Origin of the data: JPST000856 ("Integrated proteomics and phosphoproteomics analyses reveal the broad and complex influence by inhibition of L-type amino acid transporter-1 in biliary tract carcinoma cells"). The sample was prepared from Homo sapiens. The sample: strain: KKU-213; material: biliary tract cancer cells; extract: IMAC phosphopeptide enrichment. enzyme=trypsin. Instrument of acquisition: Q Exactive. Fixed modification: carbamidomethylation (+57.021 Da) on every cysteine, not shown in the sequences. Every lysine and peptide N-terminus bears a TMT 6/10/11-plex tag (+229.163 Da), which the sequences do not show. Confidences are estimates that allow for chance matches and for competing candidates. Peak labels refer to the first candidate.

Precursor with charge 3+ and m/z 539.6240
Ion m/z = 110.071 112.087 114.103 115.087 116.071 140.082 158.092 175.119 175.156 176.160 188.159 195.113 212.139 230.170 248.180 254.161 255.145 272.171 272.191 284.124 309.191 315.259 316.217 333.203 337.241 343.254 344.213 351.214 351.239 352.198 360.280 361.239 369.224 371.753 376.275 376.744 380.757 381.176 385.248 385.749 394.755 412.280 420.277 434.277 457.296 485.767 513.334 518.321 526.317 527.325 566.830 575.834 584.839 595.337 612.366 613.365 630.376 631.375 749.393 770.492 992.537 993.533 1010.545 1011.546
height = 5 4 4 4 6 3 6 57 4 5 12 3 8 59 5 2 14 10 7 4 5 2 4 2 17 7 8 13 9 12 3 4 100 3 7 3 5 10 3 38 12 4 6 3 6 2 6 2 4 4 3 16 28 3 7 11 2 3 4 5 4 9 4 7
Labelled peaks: {"imm. R-NH3": 112.087, "y1-NH3": 158.092, "y1": 175.119, "int(PP)": 195.113, "intact tag": 230.170, "y2-H2O": 254.161, "y2-NH3": 255.145, "y2": 272.171, "int(PAD)": 284.124, "a1": 316.217, "b1": 344.213, "y3-H2O": 351.214, "b2²⁺": 351.239, "y3-NH3": 352.198, "y3": 369.224, "int(PPAD)": 381.176, "b3-H3PO4²⁺": 385.749, "b4-H3PO4²⁺": 434.277, "b6-H3PO4²⁺": 518.321, "b7-H3PO4²⁺": 575.834, "y7": 749.393, "b3-H3PO4": 770.492}
Interpretation: NKS[+79.9663]PPADPPR
Confidence: 0.99
Modified residues: phosphorylation on S3 | Formula: C62[13C]8H116N17[15N]2O22P | Share of listed intensity explained: 61% | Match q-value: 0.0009